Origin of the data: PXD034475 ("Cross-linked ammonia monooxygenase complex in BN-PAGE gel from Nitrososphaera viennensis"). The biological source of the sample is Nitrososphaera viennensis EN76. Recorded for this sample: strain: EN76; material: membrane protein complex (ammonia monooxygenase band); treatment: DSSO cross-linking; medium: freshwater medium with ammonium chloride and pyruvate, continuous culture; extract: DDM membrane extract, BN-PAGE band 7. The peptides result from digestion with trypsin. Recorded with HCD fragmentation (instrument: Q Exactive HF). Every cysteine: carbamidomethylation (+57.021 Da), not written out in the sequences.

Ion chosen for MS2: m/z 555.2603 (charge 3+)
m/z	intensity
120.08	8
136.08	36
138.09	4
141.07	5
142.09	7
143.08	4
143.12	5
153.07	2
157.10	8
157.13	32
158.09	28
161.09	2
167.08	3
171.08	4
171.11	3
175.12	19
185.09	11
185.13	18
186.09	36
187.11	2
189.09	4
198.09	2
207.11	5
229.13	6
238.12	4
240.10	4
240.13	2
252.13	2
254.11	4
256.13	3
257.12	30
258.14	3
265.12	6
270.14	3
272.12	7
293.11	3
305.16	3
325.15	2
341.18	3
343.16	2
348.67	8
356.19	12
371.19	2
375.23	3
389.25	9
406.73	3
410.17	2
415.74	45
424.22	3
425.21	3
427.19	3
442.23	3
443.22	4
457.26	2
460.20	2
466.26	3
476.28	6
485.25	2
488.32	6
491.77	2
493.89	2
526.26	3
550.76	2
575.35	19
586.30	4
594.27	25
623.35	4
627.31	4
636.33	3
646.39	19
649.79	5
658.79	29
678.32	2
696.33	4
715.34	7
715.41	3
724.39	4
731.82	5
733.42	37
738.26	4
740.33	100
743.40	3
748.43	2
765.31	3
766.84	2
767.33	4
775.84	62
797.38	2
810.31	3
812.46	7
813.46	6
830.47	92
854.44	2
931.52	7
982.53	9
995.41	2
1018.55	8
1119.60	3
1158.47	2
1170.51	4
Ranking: {"LAYESNRDETYFR": "near certain"}
Molecular formula: C73H106N20O25
Precursor error: -2.8 ppm
Explained intensity: 42%
Measured neutral mass: 1662.759 Da
Order not shown by the fragments: N6-D8, Y11-F12
Fragment assignments: 120.08: imm(F); 136.08: imm(Y); 157.13: a2; 158.09: y1-NH3; 175.12: y1; 185.13: b2; 265.12: int(TY); 293.11: int(YE); 305.16: y2-NH3; 485.25: y3; 493.89: y11+++; 550.76: y8++; 586.30: y4; 594.27: y9++; 649.79: y10-H2O++; 658.79: y10++; 715.34: y5; 731.82: y11-NH3++; 740.33: y11++; 766.84: y12-H2O++; 767.33: y12-NH3++; 775.84: y12++; 1170.51: y9-NH3